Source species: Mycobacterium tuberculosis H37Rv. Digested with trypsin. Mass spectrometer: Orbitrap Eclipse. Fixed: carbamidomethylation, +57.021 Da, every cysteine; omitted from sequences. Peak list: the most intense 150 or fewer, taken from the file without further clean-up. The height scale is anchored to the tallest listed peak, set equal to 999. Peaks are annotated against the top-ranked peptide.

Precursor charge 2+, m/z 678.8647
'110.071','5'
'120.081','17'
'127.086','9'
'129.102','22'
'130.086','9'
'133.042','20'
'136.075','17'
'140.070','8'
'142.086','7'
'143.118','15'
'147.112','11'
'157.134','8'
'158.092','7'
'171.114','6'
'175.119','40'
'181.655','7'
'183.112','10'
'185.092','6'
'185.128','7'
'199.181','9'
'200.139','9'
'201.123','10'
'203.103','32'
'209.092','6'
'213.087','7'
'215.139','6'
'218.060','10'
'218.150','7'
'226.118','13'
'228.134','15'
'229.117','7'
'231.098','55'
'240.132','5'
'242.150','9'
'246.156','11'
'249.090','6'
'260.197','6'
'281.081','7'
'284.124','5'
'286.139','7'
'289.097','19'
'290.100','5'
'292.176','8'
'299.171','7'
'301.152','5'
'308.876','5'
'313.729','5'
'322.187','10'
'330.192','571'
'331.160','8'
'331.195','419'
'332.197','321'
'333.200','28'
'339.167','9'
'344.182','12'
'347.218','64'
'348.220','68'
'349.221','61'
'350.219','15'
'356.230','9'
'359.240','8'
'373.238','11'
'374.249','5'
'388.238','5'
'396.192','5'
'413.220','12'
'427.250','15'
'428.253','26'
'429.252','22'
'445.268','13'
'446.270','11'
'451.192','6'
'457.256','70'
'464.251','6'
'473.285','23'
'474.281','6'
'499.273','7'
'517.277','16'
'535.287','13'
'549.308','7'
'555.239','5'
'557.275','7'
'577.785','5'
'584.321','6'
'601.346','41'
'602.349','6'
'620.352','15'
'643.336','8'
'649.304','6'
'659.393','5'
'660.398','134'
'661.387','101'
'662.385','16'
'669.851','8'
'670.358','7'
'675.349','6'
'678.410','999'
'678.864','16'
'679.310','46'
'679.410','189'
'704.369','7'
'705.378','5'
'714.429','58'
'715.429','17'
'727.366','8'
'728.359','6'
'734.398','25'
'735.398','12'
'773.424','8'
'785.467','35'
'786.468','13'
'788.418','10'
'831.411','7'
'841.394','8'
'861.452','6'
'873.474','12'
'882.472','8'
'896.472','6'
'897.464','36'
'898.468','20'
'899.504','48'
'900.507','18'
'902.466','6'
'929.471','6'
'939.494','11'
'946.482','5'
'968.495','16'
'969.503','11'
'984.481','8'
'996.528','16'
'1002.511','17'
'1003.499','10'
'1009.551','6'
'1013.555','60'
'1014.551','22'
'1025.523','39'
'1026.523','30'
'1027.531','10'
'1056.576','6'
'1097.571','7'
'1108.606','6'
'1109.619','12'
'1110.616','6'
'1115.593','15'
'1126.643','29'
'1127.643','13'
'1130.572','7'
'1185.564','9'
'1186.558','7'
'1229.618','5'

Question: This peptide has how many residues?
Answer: It contains 12 residues.

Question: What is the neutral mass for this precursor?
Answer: First m/z − 1.00728, then × 2: 1355.715 Da.

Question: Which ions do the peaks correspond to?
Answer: 1013.555 -> y9+, 714.429 -> y6+, 231.098 -> b2+, 899.504 -> y8+, 601.346 -> y5+, 175.119 -> y1+, 785.467 -> y7+, 203.103 -> a2+, 1126.643 -> y10+, 473.285 -> y4+, 1014.551 -> y9+ 13C, 900.507 -> y8+ 13C, 715.429 -> y6+ 13C, 678.864 -> p++, 996.528 -> y9-NH3+, 1127.643 -> y10+ 13C, 786.468 -> y7+ 13C, 344.182 -> b3+, 1109.619 -> y10-NH3+, 246.156 -> y2+, 669.851 -> p-H2O++, 359.240 -> y3+, 882.472 -> y8-NH3+, 158.092 -> y1-NH3+, 299.171 -> internal-NAL, 670.358 -> p-H2O++ 13C, 213.087 -> b2-H2O+, 602.349 -> y5+ 13C, 1110.616 -> y10-NH3+ 13C, 584.321 -> y5-NH3+, 555.239 -> b5-NH3+

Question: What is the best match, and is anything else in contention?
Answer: TELNNALQNLAR
How sure: 99%
Also possible: none found

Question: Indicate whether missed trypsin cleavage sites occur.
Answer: Zero missed sites.

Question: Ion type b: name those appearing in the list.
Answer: b2 and b3.